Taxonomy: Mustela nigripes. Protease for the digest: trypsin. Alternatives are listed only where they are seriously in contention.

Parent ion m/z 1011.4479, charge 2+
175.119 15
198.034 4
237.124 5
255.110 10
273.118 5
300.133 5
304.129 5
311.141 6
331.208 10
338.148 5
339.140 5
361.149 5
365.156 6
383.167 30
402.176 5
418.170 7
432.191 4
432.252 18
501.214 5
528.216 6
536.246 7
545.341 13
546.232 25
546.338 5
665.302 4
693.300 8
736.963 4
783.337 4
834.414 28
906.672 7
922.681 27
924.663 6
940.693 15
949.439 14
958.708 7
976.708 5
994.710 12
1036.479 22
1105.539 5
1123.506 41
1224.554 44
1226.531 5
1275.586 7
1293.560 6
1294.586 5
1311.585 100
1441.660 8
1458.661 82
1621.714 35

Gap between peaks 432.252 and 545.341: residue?
The gap equals 113.089 and corresponds to leucine or isoleucine (L/I), which has a residue mass of 113.084.

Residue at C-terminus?
Arginine (R).

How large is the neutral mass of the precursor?
Subtract 1.00728 from the m/z and multiply the result by 2: 2020.881 Da.

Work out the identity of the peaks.
y1 +R 175.119
y3 +GV 331.208
y4 +T 432.252
y5 +I 545.341
y7 +C(cam)E 834.414
y8 +D 949.439
y9 +S 1036.479
y10 +S 1123.506
y11 +T 1224.554
y12 +S 1311.585
y13 +F 1458.661
y14 +Y 1621.714
b5 300.133
y12-H2O 1293.560
b6-H2O 383.167
b7-H2O 546.232
b8-H2O 693.300
int(GGGT) 273.118
int(YF) 311.141

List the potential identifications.
GAGGGTYFSTSSDC(cam)EITGVR
ID confidence: high